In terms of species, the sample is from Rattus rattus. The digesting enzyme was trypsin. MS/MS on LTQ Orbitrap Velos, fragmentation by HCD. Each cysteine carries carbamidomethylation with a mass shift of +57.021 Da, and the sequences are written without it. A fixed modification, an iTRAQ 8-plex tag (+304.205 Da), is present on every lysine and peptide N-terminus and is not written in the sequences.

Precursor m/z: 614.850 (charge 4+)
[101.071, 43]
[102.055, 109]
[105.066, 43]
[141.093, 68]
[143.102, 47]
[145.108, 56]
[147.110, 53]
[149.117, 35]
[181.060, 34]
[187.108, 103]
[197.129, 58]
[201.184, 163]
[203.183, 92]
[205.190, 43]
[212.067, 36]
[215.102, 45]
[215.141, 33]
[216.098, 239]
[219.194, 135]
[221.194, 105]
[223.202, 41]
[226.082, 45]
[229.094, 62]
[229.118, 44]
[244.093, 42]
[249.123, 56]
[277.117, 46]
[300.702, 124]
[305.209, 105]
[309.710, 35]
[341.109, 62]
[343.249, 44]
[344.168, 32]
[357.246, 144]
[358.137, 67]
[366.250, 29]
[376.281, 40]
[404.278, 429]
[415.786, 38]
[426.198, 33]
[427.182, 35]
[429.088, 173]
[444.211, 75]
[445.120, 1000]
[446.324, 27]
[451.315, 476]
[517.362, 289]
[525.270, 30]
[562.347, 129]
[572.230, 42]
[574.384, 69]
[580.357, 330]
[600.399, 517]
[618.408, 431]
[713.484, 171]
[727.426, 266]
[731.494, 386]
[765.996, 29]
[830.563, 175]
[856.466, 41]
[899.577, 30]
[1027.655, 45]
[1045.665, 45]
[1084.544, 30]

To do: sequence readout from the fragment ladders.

Charge 4+ and m/z 614.850 put the neutral mass of the precursor at 2455.371 Da.

y series, reading in from the C-terminus, initial value water plus a proton (19.018):
y1 451.315: +432.297 = K(+304.21)
y2 580.357: +129.042 = E
y3 727.426: +147.069 = F
y4 856.466: +129.040 = E
y6 1084.544: +228.078 = possibly M + P, or N + N (order not shown)
Gap from the last y ion to MH+: 1371.83 = a stretch of undetermined residues

b series, reading in from the N-terminus, initial value a proton (1.007):
b1 404.278: +403.271 = V with the terminal +304.21
b2 517.362: +113.084 = L/I
b3 618.408: +101.046 = T
b4 731.494: +113.086 = L/I
b5 830.563: +99.069 = V

Joining the ladders at b 830.563 and y 1084.544: 542.28 = a stretch of undetermined residues

Result: VLTLV{542.28}{228.078}EFEK, incomplete where a mass is shown. Read L as L or I.

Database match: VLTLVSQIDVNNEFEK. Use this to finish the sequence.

- SQIDV: calculated 542.270, observed 542.28
- NN: calculated 228.086, observed 228.078
Whole peptide: calculated 2455.378 Da, measured 2455.371.

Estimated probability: 0.99
Fragment ions:
101.071: Q immonium
102.055: E immonium
187.108: internal VS
197.129: internal LT-H2O
215.102: internal DV
215.141: internal LT
216.098: internal SQ
226.082: internal NE-H2O
229.094: internal NN
229.118: internal ID
244.093: internal NE
249.123: internal EF-CO
277.117: internal EF
305.209: whole tag
358.137: internal NNE
376.281: a1
404.278: b1
444.211: internal SQID
451.315: y1
517.362: b2
562.347: y2-H2O
580.357: y2
600.399: b3-H2O
618.408: b3
713.484: b4-H2O
727.426: y3
731.494: b4
830.563: b5
856.466: y4
899.577: b6-H2O
1084.544: y6